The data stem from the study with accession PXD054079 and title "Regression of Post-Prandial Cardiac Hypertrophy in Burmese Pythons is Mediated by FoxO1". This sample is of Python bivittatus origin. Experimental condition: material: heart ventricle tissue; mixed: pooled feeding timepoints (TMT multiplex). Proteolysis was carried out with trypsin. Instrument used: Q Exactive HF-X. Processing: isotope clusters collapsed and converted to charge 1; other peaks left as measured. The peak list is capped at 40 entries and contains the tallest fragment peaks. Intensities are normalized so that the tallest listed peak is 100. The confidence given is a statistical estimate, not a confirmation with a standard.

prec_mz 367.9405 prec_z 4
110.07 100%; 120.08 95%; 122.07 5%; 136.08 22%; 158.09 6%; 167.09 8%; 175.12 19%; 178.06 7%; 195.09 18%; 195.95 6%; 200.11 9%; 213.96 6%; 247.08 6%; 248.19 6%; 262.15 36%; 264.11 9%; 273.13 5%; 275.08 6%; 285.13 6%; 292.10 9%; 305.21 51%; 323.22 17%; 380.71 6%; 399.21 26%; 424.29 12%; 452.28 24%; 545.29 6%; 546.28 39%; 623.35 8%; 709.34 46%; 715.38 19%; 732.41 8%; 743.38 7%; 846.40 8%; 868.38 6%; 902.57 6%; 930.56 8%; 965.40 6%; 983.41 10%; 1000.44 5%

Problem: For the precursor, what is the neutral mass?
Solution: The neutral mass is 1467.733 Da, from (m/z − 1.00728) × 4.

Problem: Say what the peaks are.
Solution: 175.12 y1; 262.15 y2; 399.21 y3; 200.11 y3^2; 546.28 y4; 709.34 y5; 846.40 y6; 452.28 b1; 623.35 b3; 380.71 b4^2; 158.09 y1-NH3; 1000.44 y8-NH3; 743.38 b4-NH3; 424.29 a1; 167.09 internal GH-CO; 195.09 internal GH; 285.13 internal FH; 110.07 imm(H); 120.08 imm(F); 136.08 imm(Y); 305.21 cleaved tag

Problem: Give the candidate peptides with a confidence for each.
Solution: (tmtpro)-FNGHYFHSR [near certain, 99%]